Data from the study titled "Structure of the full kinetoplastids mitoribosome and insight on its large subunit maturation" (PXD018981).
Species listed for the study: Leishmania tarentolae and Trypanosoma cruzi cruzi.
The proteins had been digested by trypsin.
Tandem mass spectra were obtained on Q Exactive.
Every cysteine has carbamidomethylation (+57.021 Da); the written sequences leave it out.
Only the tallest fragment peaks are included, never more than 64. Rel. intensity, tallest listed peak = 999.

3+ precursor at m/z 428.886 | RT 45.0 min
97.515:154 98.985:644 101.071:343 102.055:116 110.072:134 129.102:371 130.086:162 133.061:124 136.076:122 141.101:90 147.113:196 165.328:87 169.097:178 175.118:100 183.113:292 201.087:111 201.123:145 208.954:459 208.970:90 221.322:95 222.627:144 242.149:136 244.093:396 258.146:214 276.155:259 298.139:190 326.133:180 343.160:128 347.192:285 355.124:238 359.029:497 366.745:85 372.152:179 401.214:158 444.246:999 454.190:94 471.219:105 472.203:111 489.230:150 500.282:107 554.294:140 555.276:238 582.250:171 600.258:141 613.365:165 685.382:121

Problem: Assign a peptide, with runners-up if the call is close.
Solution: EVDQQLQPAEK
Chance of being right: 99%
Alternatives: -

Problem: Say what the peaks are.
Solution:
101.07: Q immonium
102.06: a1
129.10: y1-H2O
130.09: y1-NH3
147.11: y1
201.12: a2
222.63: y4(2+)
258.15: y2-H2O
276.16: y2
298.14: internal PAE
326.13: b3-H2O
343.16: internal VDQ
347.19: y3
372.15: internal DQQ
444.25: y4
454.19: b4-H2O
471.22: internal VDQQ
472.20: b4
554.29: y5-H2O
555.28: y5-NH3
582.25: b5-H2O
600.26: b5
685.38: y6

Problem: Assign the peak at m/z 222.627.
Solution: m/z 222.627 is due to y4(2+), that is, the last 4 residues (PAEK), charge 2+.

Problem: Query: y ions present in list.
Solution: y1, y2, y3, y4 and y6.

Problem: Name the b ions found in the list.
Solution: b4 and b5.

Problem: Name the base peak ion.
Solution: It is y4 at m/z 444.246: the last 4 residues (PAEK), charge 1+.